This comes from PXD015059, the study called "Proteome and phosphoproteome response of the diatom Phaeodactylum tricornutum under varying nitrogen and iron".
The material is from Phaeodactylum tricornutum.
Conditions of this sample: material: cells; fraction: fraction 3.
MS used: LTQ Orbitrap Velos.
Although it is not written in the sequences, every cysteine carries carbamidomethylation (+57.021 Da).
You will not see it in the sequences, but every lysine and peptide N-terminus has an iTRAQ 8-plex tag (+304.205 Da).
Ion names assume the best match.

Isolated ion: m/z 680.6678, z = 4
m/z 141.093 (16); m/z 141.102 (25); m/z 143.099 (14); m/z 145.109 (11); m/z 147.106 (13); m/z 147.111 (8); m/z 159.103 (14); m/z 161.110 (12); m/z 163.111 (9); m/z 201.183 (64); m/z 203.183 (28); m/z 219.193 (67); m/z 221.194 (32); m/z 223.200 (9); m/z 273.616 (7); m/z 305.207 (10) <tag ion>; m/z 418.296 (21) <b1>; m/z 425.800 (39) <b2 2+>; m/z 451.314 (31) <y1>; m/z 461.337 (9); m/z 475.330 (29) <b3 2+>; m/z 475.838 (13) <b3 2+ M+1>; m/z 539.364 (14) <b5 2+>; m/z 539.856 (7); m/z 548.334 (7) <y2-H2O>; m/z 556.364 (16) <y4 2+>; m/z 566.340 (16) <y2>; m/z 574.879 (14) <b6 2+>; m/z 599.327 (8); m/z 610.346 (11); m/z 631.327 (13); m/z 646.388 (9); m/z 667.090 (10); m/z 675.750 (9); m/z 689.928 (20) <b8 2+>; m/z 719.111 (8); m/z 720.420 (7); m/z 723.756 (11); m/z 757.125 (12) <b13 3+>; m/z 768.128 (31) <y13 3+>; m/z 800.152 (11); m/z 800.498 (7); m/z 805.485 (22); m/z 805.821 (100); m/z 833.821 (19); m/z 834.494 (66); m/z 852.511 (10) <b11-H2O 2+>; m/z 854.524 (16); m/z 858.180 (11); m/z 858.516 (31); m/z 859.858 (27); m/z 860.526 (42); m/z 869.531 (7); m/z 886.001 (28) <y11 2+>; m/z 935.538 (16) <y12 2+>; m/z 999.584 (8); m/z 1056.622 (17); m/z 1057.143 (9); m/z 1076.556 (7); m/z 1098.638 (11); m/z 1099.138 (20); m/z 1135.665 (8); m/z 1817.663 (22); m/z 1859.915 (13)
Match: IKVGAATETELKDK, high
Molecular formula: C93[13C]28H211N29[15N]4O35
Bonds covered: 9 of 13
Precursor neutral mass: 2718.642 Da